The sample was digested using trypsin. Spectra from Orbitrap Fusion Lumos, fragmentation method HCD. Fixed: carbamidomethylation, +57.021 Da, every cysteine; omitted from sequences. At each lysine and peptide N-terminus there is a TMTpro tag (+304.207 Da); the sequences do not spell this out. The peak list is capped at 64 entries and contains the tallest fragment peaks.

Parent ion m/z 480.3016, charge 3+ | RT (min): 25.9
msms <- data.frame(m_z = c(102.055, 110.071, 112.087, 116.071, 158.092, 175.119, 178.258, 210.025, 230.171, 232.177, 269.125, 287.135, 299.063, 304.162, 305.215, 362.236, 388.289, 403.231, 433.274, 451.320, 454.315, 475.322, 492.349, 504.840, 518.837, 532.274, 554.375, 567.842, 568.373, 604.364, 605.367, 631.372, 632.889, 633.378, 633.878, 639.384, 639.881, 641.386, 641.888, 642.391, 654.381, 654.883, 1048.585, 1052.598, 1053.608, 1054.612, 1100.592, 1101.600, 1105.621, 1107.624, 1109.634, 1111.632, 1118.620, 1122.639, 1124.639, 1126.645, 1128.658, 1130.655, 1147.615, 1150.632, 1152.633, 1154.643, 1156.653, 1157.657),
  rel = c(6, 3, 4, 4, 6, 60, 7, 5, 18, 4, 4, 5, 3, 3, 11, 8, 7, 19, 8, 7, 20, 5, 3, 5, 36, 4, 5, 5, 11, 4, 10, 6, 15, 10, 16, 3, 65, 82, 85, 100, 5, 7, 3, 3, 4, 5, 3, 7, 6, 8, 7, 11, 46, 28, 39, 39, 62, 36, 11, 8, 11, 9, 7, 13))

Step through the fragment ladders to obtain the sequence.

Precursor m/z 480.3016 at 3+ works out to 1437.883 Da neutral mass.

y ions, from the C-terminus, starting at water plus a proton (19.018):
y1 175.119: +156.101 = R
y2 304.162: +129.043 = E
y3 403.231: +99.069 = V
y4 532.274: +129.043 = E
From the last y ion up to MH+: 906.62 = an unread stretch

b series, read from the N-terminus, starting from a proton (1.007):
b1 362.236: +361.229 = G with the terminal +304.21
b2 475.322: +113.086 = L/I

From b 475.322, y 532.274 and the neutral mass: 432.30 = K(+304.21)

It matches GLKEVER, which is 1437.880 Da by calculation. Telling L from I takes more than these masses.

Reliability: very strong
Fragment annotation:
| m/z | ion |
|---|---|
| 102.055 | E immonium |
| 112.087 | R-17 immonium |
| 158.092 | y(1)-17 |
| 175.119 | y(1) |
| 287.135 | y(2)-17 |
| 304.162 | y(2) |
| 305.215 | whole tag |
| 362.236 | b(1) |
| 403.231 | y(3) |
| 454.315 | b(3)^2 |
| 475.322 | b(2) |
| 518.837 | b(4)^2 |
| 532.274 | y(4) |
| 568.373 | b(5)^2 |
| 632.889 | b(6)^2 |